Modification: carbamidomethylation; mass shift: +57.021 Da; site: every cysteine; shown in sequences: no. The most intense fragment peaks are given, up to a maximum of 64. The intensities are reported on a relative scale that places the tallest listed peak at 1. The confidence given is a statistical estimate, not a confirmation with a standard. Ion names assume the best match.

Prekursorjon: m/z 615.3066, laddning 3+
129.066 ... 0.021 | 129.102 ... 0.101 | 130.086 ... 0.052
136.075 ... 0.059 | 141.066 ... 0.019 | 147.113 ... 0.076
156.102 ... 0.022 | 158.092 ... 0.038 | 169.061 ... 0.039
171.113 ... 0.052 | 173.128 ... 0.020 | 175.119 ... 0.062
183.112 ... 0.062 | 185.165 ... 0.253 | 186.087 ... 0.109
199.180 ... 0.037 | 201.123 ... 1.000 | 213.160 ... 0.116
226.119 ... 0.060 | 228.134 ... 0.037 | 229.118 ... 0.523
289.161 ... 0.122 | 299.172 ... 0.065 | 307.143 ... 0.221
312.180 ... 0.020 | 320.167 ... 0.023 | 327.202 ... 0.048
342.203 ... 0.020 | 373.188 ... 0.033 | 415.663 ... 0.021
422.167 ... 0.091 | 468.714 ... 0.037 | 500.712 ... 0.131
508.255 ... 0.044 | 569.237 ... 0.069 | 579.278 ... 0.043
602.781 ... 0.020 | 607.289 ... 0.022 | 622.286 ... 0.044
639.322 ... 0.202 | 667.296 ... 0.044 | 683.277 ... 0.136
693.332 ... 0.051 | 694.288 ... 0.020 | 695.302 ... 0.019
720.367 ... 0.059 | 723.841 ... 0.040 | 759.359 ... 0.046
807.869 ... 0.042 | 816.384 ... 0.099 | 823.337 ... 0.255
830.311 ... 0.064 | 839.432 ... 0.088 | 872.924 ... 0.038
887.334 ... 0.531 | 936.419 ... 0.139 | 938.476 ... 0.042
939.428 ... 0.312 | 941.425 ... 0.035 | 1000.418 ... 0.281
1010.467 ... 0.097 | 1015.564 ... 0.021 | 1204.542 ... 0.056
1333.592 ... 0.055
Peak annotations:
y1 175.119
y2 289.161
y7 939.428
y8 1010.467
y10 1204.542
y10^2 602.781
y11 1333.592
y11^2 667.296
y12^2 723.841
y13^2 759.359
y14^2 816.384
y15^2 872.924
b2 213.160
b3 327.202
y1-NH3 158.092
y14-NH3^2 807.869
a2 185.165
LNA internal 299.172
PFQ internal 373.188
imm Y 136.075
Suggested sequence: VLNAIEGHAPFQYDNR
Confidence: almost certain
Calculated mass: 1842.9013 Da
Error: -1.8 ppm
Explained intensity: 25%
Backbone bonds with an ion: 10 of 15
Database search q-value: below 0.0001
Observed mass: 1842.898 Da
Order not fixed by the main ion series: G7-H8, P10-D14

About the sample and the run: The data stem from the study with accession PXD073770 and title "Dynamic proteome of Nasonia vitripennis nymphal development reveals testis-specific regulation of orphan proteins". Sampled organism(s): Nasonia vitripennis. The peptides come from proteins digested with trypsin. Acquired on Q Exactive HF.